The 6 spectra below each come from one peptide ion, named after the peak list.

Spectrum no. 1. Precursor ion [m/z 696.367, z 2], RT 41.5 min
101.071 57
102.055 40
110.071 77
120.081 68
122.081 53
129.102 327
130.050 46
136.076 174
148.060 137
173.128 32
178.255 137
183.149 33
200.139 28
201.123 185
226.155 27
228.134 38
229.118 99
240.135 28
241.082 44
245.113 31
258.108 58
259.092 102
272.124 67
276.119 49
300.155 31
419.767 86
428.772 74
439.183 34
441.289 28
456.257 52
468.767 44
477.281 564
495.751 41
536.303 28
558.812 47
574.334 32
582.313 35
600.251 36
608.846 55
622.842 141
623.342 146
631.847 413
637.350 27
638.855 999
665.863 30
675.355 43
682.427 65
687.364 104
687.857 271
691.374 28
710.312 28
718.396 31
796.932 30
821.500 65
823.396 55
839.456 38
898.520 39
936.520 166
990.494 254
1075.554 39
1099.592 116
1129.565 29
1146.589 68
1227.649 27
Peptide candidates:
- DLARLLRDYQE 99%
Mods: none | Stretches of unproven order: none
Peak annotations:
Q immonium	101.071
E immonium	102.055
y1-H2O	130.050
Y immonium	136.076
y1	148.060
a2	201.123
b2	229.118
y2-H2O	258.108
y2-NH3	259.092
y2	276.119
b3	300.155
b7(2+)	419.767
y3	439.183
b4	456.257
b8-NH3(2+)	468.767
b8(2+)	477.281
b9(2+)	558.812
y9(2+)	582.313
b10(2+)	622.842
b10(2+) 13C	623.342
y10(2+)	638.855
b6	682.427
prec-H2O(2+)	687.364
prec-NH3(2+)	687.857
y5	710.312
b7-NH3	821.500
y6	823.396
b8-NH3	936.520
y8-NH3	1075.554
b9-NH3	1099.592
y9-NH3	1146.589
b10-NH3	1227.649

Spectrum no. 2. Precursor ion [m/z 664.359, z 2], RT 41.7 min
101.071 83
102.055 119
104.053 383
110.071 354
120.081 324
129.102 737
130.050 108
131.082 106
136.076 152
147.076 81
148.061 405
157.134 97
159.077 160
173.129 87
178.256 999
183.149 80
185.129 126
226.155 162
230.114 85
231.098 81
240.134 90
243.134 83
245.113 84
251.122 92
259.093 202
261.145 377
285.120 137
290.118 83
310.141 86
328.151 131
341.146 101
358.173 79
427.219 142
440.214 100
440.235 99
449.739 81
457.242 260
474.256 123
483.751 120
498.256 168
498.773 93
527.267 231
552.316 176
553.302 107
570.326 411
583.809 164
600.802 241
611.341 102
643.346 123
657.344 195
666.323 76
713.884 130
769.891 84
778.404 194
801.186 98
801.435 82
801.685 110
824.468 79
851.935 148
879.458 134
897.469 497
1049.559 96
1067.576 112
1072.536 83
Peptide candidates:
- QTQVIPTEVAIE 99%
Mods: none | From protein: Protein SON (SON, P18583) | Residues: 1457-1468 | Species: Homo sapiens | Stretches of unproven order: Q1-T2, P6-E8, V9-A10
Peak annotations:
a1	101.071
E immonium	102.055
y1-H2O	130.050
y1	148.061
b2	230.114
y2-H2O	243.134
y2	261.145
int(PTE-H2O)	310.141
int(PTE)	328.151
b3-NH3	341.146
b3	358.173
int(PTEV)	427.219
b4-NH3	440.214
b4	457.242
int(PTEVA)	498.256
b5-H2O	552.316
b5-NH3	553.302
b5	570.326
int(PTEVAI)	611.341
b8-H2O	879.458
b8	897.469
b10-H2O	1049.559
b10	1067.576

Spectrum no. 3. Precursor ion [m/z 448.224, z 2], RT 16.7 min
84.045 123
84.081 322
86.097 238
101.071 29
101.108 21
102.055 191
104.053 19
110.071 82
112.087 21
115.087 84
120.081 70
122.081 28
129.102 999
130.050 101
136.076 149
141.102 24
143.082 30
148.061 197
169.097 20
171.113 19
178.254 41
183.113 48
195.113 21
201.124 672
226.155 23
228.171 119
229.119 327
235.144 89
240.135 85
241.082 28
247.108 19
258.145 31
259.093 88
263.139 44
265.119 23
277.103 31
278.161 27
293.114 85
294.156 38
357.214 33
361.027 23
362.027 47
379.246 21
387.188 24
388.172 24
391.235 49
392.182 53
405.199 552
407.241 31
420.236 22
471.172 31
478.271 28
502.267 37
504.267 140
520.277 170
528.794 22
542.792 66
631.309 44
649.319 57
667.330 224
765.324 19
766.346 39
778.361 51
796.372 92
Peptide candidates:
- VEYVKEE 99%
Mods: none | From protein: Probable ATP-dependent RNA helicase DDX41 (DDX41, Q9UJV9) | Residues: 412-418 | Species: Homo sapiens | Stretches of unproven order: none
Peak annotations:
E-H2O immonium	84.045
K-NH3 immonium	84.081
K immonium	101.108
E immonium	102.055
y1-H2O	130.050
Y immonium	136.076
y1	148.061
a2	201.124
int(VK)	228.171
b2	229.119
int(YV-CO)	235.144
int(KE-H2O)	240.135
int(KE)	258.145
y2-H2O	259.093
int(YV)	263.139
int(EY-CO)	265.119
y2	277.103
int(EY)	293.114
int(VKE)	357.214
y3-H2O	387.188
y3-NH3	388.172
int(YVK)	391.235
b3	392.182
y3	405.199
y4	504.267
int(EYVK)	520.277
y5-H2O	649.319
y5	667.330
y6-H2O	778.361
y6	796.372

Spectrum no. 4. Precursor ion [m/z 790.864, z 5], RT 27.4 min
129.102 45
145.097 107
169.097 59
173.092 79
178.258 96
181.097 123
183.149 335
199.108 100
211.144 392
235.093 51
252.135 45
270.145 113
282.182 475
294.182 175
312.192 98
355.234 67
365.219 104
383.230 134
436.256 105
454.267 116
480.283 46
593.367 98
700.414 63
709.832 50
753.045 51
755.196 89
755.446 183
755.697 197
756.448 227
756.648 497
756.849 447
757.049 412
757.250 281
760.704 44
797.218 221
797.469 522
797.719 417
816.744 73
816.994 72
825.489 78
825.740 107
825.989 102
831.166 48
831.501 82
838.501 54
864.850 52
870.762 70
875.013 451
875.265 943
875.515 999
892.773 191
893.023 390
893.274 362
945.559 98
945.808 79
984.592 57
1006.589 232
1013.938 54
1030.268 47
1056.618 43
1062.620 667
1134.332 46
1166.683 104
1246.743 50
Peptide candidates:
- TAPLAPTIPAPAEKTPVKKKAKKAGATAGKRKASGPPVSE 90%
Mods: none | From protein: Histone H1.3 (H1-3, P16402) | Residues: 4-43 | Species: Homo sapiens | Stretches of unproven order: T1-A2, P6-I8, P11-K14, P16-V38, S39-E40
Peak annotations:
a2	145.097
b2	173.092
y2	235.093
b3-H2O	252.135
b3	270.145
a4	355.234
b4-H2O	365.219
b4	383.230
b5-H2O	436.256
b5	454.267
y38(5+)	756.448
y38(5+) 13C	756.648
y38(5+) 13C2	756.849
y38(5+) 13C3	757.049
y25(3+)	831.166
y25(3+) 13C	831.501
y26(3+)	864.850
y30(3+)	1006.589
y31(3+)	1030.268
y32(3+)	1062.620

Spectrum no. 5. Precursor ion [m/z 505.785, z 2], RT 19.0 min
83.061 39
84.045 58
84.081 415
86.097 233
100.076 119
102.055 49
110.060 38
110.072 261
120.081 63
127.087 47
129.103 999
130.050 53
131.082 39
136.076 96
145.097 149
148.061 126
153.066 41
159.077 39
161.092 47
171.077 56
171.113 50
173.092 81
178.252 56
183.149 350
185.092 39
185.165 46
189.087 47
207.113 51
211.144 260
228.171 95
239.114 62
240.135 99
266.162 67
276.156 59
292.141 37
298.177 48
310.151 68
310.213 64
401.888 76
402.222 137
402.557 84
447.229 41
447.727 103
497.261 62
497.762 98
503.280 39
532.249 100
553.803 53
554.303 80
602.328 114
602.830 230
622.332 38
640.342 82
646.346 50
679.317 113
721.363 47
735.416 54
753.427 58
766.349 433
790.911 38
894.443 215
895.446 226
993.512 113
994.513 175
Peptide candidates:
- ASVLHNLKE 99%
Mods: none | From protein: Myosin-9 (MYH9, P35579) | Residues: 95-103 | Species: Homo sapiens | Stretches of unproven order: A1-S2
Peak annotations:
E-H2O immonium	84.045
K-NH3 immonium	84.081
L/I immonium	86.097
E immonium	102.055
H immonium	110.072
y1-H2O	130.050
a2	131.082
y1	148.061
b2	159.077
b3-H2O	240.135
y2	276.156
y4	503.280
b6	622.332
y5	640.342
b7	735.416
y6	753.427

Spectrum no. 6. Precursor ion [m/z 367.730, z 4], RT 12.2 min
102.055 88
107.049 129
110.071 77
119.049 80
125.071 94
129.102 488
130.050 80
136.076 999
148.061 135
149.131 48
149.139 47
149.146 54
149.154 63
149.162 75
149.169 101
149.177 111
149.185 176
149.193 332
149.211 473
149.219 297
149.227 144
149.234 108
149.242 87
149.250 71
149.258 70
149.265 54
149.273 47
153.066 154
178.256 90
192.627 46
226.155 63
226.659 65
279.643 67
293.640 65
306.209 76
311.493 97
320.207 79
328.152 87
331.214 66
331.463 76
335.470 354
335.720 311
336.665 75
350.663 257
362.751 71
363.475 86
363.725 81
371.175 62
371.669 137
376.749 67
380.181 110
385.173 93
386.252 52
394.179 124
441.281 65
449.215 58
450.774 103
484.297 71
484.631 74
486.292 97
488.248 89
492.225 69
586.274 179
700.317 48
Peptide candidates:
- ARRLAALQKRRE 90%
Mods: none | From protein: Cell division cycle 5-like protein (CDC5L, Q99459) | Residues: 179-190 | Species: Homo sapiens | Stretches of unproven order: A1-R3, Q8-R11
Peak annotations:
E immonium	102.055
y1-H2O	130.050
y1	148.061
b3(2+)	192.627
b6(2+)	320.207
prec-NH3(4+)	363.475
prec-NH3(4+) 13C	363.725
b7(2+)	376.749
y7(2+)	450.774
y8(2+)	486.292

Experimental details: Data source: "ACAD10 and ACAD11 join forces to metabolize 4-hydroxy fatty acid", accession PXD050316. Source species: Homo sapiens. Sample details: material: cell lysate affinity pull-down; extract: anti-HA pull-down. Enzyme used for proteolysis: Glu-C. Fragmentation was carried out by HCD, with Orbitrap Fusion Lumos as the instrument.